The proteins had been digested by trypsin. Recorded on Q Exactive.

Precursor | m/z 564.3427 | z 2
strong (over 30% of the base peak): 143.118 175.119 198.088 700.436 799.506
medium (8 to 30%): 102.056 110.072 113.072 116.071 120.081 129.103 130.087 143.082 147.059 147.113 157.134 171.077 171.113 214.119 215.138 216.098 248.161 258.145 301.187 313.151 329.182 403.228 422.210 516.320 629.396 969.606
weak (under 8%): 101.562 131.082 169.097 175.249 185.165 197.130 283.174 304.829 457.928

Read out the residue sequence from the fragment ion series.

Given a precursor m/z of 564.3427 and a charge of 2+, the neutral mass equals 1126.671 Da.

From a start of water plus a proton (19.018), the y ions read from the C-terminal end:
y1 175.119: +156.101 = R
y3 403.228: +228.109 = a mass that would fit D + L/I, or E + V, or M + P
y4 516.320: +113.092 = L/I
y5 629.396: +113.076 = L/I
y6 700.436: +71.040 = A
y7 799.506: +99.070 = V
y9 969.606: +170.100 = a mass that would fit A + V, or G + L/I
Mass difference, last y ion to MH+: 158.07 = a mass that would fit A + S, or G + T

Stepping through the b ions from the N-terminus, beginning from a proton (1.007):
b 216.098: +215.091 = a mass that would fit N + T, or Q + S
b 329.182: +113.084 = L/I

From b 216.098, y 969.606 and the neutral mass: 57.02 = G

Combined: [gap 158.07]GLVALL[gap 228.109]R. These steps give only the mass of each gap. L is written for L/I.

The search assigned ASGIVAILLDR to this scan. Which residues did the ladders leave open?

Gap 158.07 -> AS (158.069)
Gap 228.109 -> LD (228.111)
Calculated mass 1126.671 Da; observed 1126.671 Da.

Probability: 0.99
Annotated peaks: 175.119 (y1), 403.228 (y3), 516.320 (y4), 629.396 (y5), 700.436 (y6), 799.506 (y7), 969.606 (y9), 216.098 (b3), 329.182 (b4), 198.088 (b3-H2O), 131.082 (a2), 301.187 (a4), 143.118 (int(GI-CO)), 171.113 (int(GI)), 258.145 (int(SGI))